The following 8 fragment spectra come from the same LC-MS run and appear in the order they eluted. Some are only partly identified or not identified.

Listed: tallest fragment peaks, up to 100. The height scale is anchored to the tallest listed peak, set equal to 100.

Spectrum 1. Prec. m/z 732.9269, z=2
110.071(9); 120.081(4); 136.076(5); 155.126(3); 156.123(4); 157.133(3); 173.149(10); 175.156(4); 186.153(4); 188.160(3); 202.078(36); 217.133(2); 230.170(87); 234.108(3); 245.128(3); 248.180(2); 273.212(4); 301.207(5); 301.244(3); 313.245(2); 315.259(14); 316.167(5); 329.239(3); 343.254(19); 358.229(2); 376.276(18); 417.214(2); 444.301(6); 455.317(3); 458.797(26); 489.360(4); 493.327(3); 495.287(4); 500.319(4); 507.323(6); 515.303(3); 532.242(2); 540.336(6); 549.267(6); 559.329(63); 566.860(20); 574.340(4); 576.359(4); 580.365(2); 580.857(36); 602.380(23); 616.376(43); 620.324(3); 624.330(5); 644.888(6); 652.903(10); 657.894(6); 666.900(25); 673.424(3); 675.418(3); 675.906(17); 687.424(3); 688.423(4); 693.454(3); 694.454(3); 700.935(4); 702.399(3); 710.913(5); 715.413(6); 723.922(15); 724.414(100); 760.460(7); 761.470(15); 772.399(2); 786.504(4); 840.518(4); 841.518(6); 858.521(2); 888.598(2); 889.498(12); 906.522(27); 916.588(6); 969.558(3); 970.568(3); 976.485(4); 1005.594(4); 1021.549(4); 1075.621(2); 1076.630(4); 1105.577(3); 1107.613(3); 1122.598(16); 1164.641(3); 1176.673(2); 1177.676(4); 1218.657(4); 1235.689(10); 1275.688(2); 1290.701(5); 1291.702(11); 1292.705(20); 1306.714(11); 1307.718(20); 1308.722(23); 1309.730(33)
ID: [TMT6plex]-AGHEFGFIK[TMT6plex] at M+1 [85%]; else other [15%]
Bond coverage: 7 of 8
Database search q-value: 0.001
Residues whose order the peaks leave open: G6-F7
Fragment assignments:
tag ion: 230.170
y1: 376.276
Imm-H: 110.071
y5 iso1: 841.518
b4: 624.330
b1: 301.207
a1: 273.212
y2: 489.360
Imm-F: 120.081
b3: 495.287
y5: 840.518
y4 iso1: 694.454
y6 iso1: 970.568
y4: 693.454
y6: 969.558
b2: 358.229

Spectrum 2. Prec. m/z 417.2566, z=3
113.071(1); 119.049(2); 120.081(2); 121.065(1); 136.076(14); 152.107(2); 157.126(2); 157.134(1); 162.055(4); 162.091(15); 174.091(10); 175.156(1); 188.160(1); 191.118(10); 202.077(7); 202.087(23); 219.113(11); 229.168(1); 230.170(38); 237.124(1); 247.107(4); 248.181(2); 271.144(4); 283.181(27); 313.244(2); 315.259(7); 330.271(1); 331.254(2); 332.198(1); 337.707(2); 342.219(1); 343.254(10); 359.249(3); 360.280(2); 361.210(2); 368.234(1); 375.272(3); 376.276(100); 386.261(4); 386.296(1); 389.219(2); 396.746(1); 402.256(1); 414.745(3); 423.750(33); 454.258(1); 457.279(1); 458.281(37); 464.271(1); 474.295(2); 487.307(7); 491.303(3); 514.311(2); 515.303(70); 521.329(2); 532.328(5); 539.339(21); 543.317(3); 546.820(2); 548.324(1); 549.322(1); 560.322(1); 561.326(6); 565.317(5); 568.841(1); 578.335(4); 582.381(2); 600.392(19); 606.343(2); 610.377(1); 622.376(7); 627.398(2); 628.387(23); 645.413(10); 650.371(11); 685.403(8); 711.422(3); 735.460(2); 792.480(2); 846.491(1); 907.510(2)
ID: [TMT6plex]-IDGLT[Dehydrated]YK[TMT6plex] [90%]
Bond coverage: 6 of 6
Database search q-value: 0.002
Residues whose order the peaks leave open: none
Fragment assignments:
y1: 376.276
b3: 515.303
tag ion: 230.170
b2: 458.281
b4: 628.387
y2: 539.339
a4: 600.392
Imm-Y: 136.076
int. T[Dehydrated]Y-CO: 219.113
b1: 343.254
a1: 315.259
y3: 622.376
a3: 487.307
int. T[Dehydrated]Y: 247.107
b5: 711.422
y1-NH3: 359.249
y6: 907.510
y5: 792.480
y2-H2O: 521.329
y4: 735.460
b4-H2O: 610.377
y5++: 396.746
y4++: 368.234
y6++: 454.258

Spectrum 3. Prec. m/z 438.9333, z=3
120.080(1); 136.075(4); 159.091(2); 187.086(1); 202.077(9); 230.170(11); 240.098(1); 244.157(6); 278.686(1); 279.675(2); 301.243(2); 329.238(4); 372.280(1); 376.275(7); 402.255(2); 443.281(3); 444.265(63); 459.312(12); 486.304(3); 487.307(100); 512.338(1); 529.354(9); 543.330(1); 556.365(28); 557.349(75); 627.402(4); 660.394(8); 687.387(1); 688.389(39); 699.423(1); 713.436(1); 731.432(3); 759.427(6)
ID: [TMT6plex]-VDLMAPT[Dehydrated]K[TMT6plex] [90%]
Bond coverage: 7 of 7
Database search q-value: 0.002
Residues whose order the peaks leave open: none
Fragment assignments:
b3: 557.349
b2: 444.265
b4: 688.389
y3: 556.365
y2: 459.312
tag ion: 230.170
a3: 529.354
a4: 660.394
y1: 376.275
b5: 759.427
y4: 627.402
b1: 329.238
a5: 731.432
a1: 301.243
y3++: 278.686

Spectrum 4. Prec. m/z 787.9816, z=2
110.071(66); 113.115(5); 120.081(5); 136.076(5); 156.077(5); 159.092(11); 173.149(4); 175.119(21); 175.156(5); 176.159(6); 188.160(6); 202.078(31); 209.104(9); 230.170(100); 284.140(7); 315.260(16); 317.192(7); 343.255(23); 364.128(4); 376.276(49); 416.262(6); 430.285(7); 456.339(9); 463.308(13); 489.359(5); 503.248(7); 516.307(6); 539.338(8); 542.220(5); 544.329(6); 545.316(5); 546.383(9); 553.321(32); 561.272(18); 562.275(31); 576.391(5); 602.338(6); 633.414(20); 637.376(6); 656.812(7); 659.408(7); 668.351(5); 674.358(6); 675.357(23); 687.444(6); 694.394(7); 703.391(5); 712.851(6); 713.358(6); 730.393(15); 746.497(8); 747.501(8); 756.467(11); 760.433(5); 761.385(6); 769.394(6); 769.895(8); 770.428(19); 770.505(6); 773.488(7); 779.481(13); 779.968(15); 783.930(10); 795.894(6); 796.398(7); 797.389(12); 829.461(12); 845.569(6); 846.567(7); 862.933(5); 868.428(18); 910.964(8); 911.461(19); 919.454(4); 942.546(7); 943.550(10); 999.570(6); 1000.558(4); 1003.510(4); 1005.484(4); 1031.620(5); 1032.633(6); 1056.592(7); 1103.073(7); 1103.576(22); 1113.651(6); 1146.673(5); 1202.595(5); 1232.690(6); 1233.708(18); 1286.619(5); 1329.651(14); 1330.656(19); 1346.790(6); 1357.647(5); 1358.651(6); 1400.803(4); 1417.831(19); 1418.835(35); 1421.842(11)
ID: [TMT6plex]-ISNGEVIGLSK[TMT6plex] [99%]
Bond coverage: 9 of 10
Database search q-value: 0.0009
Residues whose order the peaks leave open: G4-E5
Fragment assignments:
tag ion: 230.170
y1: 376.276
b1: 343.255
y4: 633.414
a1: 315.260
b5: 730.393
y2: 463.308
b6: 829.461
y5: 746.497
b7: 942.546
b2: 430.285
b8: 999.570
y6: 845.569
b3: 544.329
y3: 576.391

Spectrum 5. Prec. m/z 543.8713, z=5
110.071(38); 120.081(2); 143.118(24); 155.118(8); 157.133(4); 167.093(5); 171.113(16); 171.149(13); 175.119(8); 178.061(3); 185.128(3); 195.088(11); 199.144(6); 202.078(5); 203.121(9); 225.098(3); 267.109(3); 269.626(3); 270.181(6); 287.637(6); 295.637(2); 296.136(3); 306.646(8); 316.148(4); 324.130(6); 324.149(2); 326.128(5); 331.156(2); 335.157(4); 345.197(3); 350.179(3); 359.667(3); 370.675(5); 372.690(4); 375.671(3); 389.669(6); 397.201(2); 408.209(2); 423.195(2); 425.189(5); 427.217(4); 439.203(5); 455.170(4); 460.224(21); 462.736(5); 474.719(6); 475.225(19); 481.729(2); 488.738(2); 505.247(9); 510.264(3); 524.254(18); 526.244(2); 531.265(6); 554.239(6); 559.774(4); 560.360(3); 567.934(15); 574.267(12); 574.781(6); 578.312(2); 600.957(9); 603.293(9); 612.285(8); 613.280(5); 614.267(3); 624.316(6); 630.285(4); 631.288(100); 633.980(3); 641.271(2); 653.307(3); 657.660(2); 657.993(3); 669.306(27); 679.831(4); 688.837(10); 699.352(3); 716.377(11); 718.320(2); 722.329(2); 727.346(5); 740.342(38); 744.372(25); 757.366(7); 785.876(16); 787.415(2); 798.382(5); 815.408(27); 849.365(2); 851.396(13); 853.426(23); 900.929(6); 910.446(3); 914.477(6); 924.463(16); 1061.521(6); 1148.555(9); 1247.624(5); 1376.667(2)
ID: [TMT6plex]-DDNGLAVVMGHEVSHALAGHGNER at M+1 [99%]
Bond coverage: 21 of 23
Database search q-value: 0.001
Residues whose order the peaks leave open: G21-E23
Fragment assignments:
b4: 631.288
Imm-H: 110.071
y7: 740.342
y6: 669.306
b6: 815.408
b5: 744.372
int. GL-CO: 143.118
y8: 853.426
b2: 460.224
y4: 475.225
y15+++: 524.254
int. GL: 171.113
y15++: 785.876
y9: 924.463
y16+++: 567.934
y16++: 851.396
int. VV-CO: 171.149
b3: 574.267
a5: 716.377
int. GH: 195.088
y13++: 688.837
y17+++: 600.957
a4: 603.293
y11: 1148.555
y14+++: 505.247
y5++: 306.646
y1: 175.119
y5: 612.285
y14++: 757.366
int. AVV: 270.181
y10: 1061.521
y17++: 900.929
int. GHE: 324.130
b7: 914.477
int. VV: 199.144
y10++: 531.265
y11++: 574.781
y12++: 624.316
y9++: 462.736
int. MGH: 326.128
b6-NH3: 798.382
int. GH-CO: 167.093
b4-H2O: 613.280
y7++: 370.675
b5-NH3: 727.346
y12: 1247.624
y6++: 335.157
int. MGHE: 455.170
y8++: 427.217
int. EVS: 316.148
int. LA-CO: 157.133
y13-H2O++: 679.831
int. LA: 185.128
int. HE: 267.109
b1: 345.197
y19+++ iso1: 657.993
int. SHA: 296.136
int. SH: 225.098
b4-NH3: 614.267
y18+++: 633.980
y13: 1376.667
y19+++: 657.660
a6: 787.415
y7-H2O: 722.329
int. GHEV: 423.195

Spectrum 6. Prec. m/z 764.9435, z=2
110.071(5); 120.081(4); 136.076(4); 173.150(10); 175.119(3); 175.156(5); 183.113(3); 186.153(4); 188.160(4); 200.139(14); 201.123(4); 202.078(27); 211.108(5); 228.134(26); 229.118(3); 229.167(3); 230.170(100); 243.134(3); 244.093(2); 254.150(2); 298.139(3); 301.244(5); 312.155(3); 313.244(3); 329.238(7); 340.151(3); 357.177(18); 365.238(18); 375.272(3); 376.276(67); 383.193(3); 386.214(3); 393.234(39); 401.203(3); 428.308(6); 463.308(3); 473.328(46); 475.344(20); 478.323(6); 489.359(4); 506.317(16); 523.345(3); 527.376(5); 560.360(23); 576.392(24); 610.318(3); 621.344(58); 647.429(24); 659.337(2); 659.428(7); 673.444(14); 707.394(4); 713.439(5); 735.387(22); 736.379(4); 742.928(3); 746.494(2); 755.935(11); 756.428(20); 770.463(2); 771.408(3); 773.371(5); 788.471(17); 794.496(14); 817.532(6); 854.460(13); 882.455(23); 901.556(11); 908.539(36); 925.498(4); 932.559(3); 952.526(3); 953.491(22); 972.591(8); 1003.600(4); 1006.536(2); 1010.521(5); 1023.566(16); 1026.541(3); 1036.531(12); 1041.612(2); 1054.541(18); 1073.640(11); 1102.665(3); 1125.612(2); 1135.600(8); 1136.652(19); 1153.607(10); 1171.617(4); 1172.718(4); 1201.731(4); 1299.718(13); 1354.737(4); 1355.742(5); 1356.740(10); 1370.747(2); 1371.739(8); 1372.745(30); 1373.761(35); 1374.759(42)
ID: [TMT6plex]-YLDNFATVK[TMT6plex] [99%]
Bond coverage: 8 of 8
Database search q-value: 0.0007
Residues whose order the peaks leave open: none
Fragment assignments:
tag ion: 230.170
y1: 376.276
b3: 621.344
b1: 393.234
y6: 908.539
y4: 647.429
y3: 576.392
b5: 882.455
b4: 735.387
b6: 953.491
parent-NH3++: 756.428
y2: 475.344
y8: 1136.652
b7: 1054.541
a1: 365.238
y7: 1023.566
b2: 506.317
y5: 794.496
a5: 854.460
b7-H2O: 1036.531
parent-H2O++: 755.935
b8: 1153.607
b8-H2O: 1135.600
a2: 478.323
Imm-F: 120.081
a6: 925.498
Imm-Y: 136.076
int. TV: 201.123
a4: 707.394
int. LD: 229.118
a7: 1026.541
int. TV-H2O: 183.113
a8: 1125.612
y7-NH3: 1006.536

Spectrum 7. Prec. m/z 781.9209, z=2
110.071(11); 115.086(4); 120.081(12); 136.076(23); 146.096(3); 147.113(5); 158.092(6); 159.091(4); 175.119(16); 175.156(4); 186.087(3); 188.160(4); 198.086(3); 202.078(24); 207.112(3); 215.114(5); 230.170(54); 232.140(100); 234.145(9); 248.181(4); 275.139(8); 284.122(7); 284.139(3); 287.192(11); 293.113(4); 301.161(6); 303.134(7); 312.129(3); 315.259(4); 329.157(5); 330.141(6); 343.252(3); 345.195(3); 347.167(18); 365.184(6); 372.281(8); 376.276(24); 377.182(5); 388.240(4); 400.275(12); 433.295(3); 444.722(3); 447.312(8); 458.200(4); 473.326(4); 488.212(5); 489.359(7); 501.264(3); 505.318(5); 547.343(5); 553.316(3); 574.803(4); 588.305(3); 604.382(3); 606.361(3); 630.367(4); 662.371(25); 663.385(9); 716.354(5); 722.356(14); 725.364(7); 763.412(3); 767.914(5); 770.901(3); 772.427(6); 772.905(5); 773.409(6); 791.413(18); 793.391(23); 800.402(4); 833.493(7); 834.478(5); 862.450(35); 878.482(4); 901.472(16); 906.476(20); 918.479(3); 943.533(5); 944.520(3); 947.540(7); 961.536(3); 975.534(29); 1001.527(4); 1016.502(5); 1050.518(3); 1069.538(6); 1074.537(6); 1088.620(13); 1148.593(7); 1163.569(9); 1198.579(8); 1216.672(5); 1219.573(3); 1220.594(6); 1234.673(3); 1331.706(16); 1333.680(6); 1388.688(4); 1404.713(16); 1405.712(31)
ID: [TMT6plex]-IGFEGGQMPLQR at M+1 [25%]; else other [75%]
Fragment assignments:
tag ion: 230.170
y1: 175.119
b7-NH3: 901.472
b2: 400.275
Imm-F: 120.081
a2: 372.281
y1-NH3: 158.092
parent-NH3++ iso1: 773.409
y6: 772.427
b3: 547.343
parent-NH3++: 772.905
a1: 315.259
b1: 343.252
b7: 918.479
y11: 1219.573

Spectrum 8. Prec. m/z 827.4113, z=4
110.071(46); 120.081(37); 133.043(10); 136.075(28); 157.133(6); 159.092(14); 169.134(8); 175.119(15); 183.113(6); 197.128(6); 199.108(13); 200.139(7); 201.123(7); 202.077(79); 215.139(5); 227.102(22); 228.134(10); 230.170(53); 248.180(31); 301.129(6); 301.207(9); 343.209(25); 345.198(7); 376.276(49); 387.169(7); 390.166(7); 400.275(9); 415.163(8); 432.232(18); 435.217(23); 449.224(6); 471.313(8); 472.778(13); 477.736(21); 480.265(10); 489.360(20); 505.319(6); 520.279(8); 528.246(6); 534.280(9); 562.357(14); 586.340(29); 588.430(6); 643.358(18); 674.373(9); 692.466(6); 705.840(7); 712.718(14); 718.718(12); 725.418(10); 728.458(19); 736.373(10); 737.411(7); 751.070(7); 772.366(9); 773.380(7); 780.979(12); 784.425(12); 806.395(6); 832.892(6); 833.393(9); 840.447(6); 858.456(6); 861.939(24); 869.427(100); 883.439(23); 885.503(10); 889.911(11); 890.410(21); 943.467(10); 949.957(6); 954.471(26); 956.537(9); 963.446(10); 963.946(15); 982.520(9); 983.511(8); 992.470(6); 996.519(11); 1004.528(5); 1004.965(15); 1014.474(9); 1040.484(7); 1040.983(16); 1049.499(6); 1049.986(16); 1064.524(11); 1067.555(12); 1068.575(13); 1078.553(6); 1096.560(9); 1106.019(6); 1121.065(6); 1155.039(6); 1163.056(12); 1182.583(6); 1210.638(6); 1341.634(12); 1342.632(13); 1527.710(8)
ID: [TMT6plex]-AVADGPEIEDDWHNFTALNLPEYHPAR [90%]
Bond coverage: 18 of 26
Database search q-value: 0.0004
Residues whose order the peaks leave open: P6-D11, T16-A17, E22-Y23, P25-A26
Fragment assignments:
y7: 869.427
tag ion: 230.170
Imm-H: 110.071
Imm-F: 120.081
b4: 586.340
Imm-Y: 136.075
y3: 343.209
y7++: 435.217
b14++ iso1: 890.410
b5: 643.358
b15++ iso1: 963.946
b16-H2O++: 1004.965
y1: 175.119
Imm-W: 159.092
b11 iso1: 1342.632
b19++: 1163.056
b11: 1341.634
b14++: 889.911
b15++: 963.446
y4: 480.265
y6: 772.366
b2: 400.275
y8: 982.520
b13++ iso1: 833.393
b1: 301.207
y9: 1096.560
b12: 1527.710
b3: 471.313
int. PEY: 390.166
b17-H2O++: 1040.484
b13++: 832.892
b18++: 1106.019
b17++: 1049.499
y9-H2O: 1078.553

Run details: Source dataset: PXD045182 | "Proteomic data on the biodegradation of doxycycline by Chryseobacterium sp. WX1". Species of origin: Chryseobacterium sp. P567. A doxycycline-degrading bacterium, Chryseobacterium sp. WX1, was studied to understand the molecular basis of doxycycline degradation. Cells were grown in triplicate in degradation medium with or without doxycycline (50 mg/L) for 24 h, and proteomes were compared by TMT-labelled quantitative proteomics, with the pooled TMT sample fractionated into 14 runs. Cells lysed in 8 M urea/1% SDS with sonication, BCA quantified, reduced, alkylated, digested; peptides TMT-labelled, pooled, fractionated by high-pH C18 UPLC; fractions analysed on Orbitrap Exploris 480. Proteins were subjected to digestion with trypsin. Run on Orbitrap Exploris 480, fragmented with HCD.